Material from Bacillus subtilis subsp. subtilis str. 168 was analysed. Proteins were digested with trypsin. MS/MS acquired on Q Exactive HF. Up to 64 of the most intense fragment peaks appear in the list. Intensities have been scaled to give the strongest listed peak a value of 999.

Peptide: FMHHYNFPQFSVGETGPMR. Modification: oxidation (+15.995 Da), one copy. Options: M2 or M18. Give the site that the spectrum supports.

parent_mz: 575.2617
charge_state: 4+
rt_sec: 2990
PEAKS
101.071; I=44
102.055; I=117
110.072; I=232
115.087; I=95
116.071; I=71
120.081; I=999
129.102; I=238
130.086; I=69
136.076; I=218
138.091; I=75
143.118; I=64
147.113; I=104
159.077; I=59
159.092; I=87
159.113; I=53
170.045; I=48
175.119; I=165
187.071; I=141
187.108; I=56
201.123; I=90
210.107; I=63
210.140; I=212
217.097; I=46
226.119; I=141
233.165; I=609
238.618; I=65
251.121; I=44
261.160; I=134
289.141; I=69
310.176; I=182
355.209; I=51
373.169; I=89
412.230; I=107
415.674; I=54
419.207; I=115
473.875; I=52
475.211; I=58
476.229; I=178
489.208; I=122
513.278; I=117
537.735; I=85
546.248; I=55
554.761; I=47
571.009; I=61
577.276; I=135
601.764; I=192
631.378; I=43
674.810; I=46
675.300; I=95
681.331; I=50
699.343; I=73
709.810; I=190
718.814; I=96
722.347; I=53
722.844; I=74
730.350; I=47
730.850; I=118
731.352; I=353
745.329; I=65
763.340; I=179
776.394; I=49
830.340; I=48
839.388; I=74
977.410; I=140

For y4 at 476.229, b9++ at 601.764 and y7 at 763.340, M18 gives a match and placement on M2 gives none. The modified residue is M18: FMHHYNFPQFSVGETGPM(ox)R.

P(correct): 99%
Peak labels: imm(Q) at 101.071, imm(E) at 102.055, imm(H) at 110.072, imm(F) at 120.081, imm(Y) at 136.076, TG internal at 159.077, SV-CO internal at 159.113, y1 at 175.119, GE internal at 187.071, SV internal at 187.108, y3++ at 210.107, PQ internal at 226.119, y4++ at 238.618, a2 at 251.121, y5++ at 289.141, y3-CH4SO at 355.209, y7-H2O++ at 373.169, y4-CH4SO at 412.230, b6++ at 415.674, y3 at 419.207, y4 at 476.229, b7++ at 489.208, y5-CH4SO at 513.278, b8++ at 537.735, precursor-NH3++++ at 571.009, y5 at 577.276, b9++ at 601.764, b10++ at 675.300, y7-CH4SO at 699.343, b11-H2O++ at 709.810, b11++ at 718.814, y7-H2O at 745.329, y7 at 763.340, b6 at 830.340, b7 at 977.410